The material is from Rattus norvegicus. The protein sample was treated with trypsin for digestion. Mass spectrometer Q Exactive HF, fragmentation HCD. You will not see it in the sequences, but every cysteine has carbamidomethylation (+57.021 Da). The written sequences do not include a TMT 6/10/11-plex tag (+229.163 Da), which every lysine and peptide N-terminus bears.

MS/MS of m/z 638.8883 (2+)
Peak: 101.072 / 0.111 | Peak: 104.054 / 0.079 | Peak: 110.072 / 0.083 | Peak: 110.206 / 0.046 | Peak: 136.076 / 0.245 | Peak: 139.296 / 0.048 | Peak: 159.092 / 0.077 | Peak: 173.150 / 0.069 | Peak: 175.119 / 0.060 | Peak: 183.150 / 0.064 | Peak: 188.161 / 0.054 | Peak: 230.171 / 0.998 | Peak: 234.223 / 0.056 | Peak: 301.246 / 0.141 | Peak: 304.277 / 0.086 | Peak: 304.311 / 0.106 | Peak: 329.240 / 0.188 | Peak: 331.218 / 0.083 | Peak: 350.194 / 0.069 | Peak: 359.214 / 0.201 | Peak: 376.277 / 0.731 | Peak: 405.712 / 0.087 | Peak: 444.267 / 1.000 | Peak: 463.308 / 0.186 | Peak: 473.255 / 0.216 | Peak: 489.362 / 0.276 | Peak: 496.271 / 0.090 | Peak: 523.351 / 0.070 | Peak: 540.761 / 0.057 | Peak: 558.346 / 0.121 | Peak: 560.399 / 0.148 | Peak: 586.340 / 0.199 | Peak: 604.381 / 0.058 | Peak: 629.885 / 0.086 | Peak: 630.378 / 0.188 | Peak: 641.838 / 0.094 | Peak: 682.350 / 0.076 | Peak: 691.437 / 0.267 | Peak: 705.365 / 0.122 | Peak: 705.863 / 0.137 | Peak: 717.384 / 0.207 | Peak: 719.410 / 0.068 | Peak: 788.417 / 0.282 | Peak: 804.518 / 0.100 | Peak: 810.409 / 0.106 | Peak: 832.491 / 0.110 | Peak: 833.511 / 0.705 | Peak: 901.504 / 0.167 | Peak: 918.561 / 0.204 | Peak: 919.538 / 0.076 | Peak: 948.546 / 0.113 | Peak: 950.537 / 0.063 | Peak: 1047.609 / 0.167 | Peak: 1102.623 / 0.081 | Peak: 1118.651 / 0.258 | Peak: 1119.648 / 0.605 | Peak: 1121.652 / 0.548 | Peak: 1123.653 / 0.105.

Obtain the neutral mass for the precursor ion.
Multiplying (m/z − 1.00728) by 2 gives a neutral mass of 1275.762 Da.

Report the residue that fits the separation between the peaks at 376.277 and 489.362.
The observed gap, 113.085, agrees with the residue mass of leucine or isoleucine (L/I), 113.084.

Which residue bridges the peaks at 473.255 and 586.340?
The spacing of 113.085 matches leucine or isoleucine (L/I), whose residue mass is 113.084.

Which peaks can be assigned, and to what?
{"y1": 376.277, "y2": 489.362, "y3": 560.399, "y4": 691.437, "y5": 804.518, "y6": 918.561, "b1": 359.214, "b2": 473.255, "b3": 586.340, "b4": 717.384, "b5": 788.417, "b6": 901.504, "a1": 331.218, "a3": 558.346, "p-H2O 2+": 629.885, "p-NH3 2+": 630.378, "immonium M": 104.054, "intact tag": 230.171}

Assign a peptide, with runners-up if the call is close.
  ENLMALK (confident)